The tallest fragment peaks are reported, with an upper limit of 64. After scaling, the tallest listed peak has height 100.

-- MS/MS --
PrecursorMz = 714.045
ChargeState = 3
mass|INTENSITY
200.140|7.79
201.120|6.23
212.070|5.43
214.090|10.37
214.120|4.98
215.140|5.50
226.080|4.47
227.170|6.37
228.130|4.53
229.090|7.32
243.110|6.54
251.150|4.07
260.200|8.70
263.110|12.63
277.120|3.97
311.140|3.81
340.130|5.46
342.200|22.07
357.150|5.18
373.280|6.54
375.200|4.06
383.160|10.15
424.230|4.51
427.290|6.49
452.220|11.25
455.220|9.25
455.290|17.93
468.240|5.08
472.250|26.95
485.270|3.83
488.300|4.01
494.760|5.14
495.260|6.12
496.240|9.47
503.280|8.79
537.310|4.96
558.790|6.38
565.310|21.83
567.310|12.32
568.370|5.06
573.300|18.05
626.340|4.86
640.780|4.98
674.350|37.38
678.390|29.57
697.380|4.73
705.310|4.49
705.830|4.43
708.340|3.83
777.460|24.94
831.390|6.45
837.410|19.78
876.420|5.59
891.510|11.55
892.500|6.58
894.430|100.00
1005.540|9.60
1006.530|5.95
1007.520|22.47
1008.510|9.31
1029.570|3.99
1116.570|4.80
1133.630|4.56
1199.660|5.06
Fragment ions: 375.200 (y3), 472.250 (y4), 573.300 (y5), 674.350 (y6), 837.410 (y7), 894.430 (y8), 1007.520 (y9), 452.220 (b5), 565.310 (b6), 678.390 (b7), 777.460 (b8), 891.510 (b9), 1005.540 (b10), 503.280 (b10(2+)), 567.310 (b11(2+)), 455.220 (y4-17), 876.420 (y8-18), 495.260 (y9-18(2+)), 494.760 (b10-17(2+)), 1116.570 (b11-17), 558.790 (b11-17(2+)), 424.230 (a5), 214.120 (internal-VN), 243.110 (internal-NQ), 251.150 (internal-IH), 357.150 (internal-NNQ)
Putative peptide: GGSIHLIVNNQLGYTTPAER
How sure: high
Modified residues: none | Elemental formula: C93H150N28O30 | Backbone bonds with an ion: 13 of 19 | Order not fixed by the main ion series: G1-H5, A18-R20

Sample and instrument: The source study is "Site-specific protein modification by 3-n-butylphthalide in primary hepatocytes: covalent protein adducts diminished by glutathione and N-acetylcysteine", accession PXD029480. Taxon: Rattus norvegicus. Protein digestion was performed with trypsin. Instrument used: Q Exactive HF-X.